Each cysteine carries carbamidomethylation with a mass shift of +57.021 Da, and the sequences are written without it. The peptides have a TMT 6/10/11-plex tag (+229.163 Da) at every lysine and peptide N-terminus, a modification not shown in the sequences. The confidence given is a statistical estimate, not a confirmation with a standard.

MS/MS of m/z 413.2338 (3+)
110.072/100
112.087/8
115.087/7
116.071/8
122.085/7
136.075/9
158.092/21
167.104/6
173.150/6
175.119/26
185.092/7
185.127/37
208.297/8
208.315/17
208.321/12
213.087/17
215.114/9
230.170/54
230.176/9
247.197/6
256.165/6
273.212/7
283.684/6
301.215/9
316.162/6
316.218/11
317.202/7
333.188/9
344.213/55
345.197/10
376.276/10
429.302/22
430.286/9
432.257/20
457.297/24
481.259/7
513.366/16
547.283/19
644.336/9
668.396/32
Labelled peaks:
y1 +R 175.119
y3 +TG 333.188
y4 +V 432.257
y5 +D 547.283
y6 +P 644.336
b1 +N 344.213
b2 +L 457.297
y1-NH3 158.092
y2-NH3 215.114
y3-NH3 316.162
a1 316.218
a2 429.302
int(PD-CO) 185.092
int(PD) 213.087
imm. H 110.072
imm. R-NH3 112.087
cleaved tag 230.170
Call: NLHPDVTGR
Confidence: very high, 99%
PTMs: only the fixed ones | Molecular formula: C50[13C]4H89N16[15N]O16 | Calculated monoisotopic mass: 1236.6778 Da | Precursor error: +1.4 ppm | Matched intensity: 63% | Backbone bonds with an ion: 7 of 8 | Residues the ladder does not order: T7-G8

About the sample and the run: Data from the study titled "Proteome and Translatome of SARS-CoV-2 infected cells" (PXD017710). This one is from Homo sapiens. Conditions of this sample: run type: fraction series; material: cells; fraction: 3. Enzyme used for proteolysis: trypsin. These are HCD spectra acquired on Q Exactive HF.